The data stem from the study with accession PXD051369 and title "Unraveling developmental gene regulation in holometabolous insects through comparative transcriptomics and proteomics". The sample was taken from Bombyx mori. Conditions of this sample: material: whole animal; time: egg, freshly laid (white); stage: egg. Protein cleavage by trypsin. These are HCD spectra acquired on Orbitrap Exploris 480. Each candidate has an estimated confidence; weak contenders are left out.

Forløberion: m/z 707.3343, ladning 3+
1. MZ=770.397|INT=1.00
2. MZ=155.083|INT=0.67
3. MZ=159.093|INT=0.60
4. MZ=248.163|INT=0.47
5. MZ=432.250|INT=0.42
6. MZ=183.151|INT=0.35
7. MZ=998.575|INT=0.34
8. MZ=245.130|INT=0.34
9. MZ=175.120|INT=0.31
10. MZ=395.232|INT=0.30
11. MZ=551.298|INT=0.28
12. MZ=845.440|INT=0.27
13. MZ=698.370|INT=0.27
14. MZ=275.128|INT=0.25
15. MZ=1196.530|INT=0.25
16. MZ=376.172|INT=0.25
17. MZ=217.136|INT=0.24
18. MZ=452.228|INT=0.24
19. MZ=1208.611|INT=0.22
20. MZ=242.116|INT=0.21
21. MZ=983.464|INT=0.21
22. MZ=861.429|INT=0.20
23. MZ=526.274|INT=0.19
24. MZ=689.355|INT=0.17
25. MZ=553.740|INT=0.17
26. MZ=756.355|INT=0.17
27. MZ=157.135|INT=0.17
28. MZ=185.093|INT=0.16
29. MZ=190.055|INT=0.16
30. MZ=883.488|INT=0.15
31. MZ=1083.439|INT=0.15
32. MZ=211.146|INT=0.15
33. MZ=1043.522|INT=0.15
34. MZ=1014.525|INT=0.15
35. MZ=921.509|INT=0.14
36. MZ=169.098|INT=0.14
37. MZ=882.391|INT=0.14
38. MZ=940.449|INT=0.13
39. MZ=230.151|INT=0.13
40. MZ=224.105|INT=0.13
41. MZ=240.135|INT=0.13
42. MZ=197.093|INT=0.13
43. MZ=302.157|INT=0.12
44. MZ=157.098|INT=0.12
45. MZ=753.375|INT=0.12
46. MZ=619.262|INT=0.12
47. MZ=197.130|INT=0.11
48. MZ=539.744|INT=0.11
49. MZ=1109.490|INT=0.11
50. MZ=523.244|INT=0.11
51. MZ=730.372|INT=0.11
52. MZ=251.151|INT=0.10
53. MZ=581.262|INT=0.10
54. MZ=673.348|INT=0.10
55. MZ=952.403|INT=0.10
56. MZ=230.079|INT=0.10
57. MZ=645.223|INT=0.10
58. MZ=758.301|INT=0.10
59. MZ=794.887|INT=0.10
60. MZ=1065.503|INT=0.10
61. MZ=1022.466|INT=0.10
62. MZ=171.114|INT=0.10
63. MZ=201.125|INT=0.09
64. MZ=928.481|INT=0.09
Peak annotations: 248.163 = y2 +TK, 395.232 = y3 +F, 526.274 = y4 +M, 673.348 = y5 +F, 770.397 = y6 +P, 883.488 = y7 +I, 1014.525 = y8 +M, 1208.611 = y10 +GH, 983.464 = y17++, 155.083 = b2 +GP, 242.116 = b3 +S, 553.740 = b11++, 619.262 = b12++ +M, 230.151 = y2-H2O, 753.375 = y6-NH3, 224.105 = b3-H2O, 376.172 = int(PFM), 523.244 = int(PFMF)
Best hit: GPSSDSMHLGHMIPFMFTK (99%)
Mods: none
Monoisotopic mass: 2118.9689 Da
Precursor error: +5.7 ppm
Cleavages seen: 10 of 18
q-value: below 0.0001
Organism: Bombyx mori
Observed mass: 2118.981 Da
Residues the ladder does not order: G1-P2, S4-L9, G10-H11, T18-K19